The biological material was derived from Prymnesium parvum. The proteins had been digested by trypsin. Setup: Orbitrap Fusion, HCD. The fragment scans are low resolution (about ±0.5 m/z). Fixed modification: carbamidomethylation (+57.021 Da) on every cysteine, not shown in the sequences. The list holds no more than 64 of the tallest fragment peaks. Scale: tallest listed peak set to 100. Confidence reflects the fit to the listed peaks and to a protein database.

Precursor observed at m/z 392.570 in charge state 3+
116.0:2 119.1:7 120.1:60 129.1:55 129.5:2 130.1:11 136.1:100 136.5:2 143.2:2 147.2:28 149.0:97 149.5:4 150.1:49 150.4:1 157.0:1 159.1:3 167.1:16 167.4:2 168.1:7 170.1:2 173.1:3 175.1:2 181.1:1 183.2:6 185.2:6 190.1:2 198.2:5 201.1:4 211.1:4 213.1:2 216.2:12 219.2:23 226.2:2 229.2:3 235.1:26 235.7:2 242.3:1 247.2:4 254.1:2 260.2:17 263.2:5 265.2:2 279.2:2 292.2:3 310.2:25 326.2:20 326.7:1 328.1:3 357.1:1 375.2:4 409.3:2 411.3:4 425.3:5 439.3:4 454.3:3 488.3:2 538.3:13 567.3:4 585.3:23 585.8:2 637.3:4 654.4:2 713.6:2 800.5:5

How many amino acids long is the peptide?
A total of 10 residues.

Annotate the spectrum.
y1-H2O at 129.1 | imm(Y) at 136.1 | y1 at 147.2 | a2 at 235.1 | y2 at 260.2 | b2 at 263.2 | y3 at 375.2 | y5-H2O at 567.3 | y5 at 585.3 | y7 at 800.5

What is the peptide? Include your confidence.
YVLSKPLDLK (secure, 99%)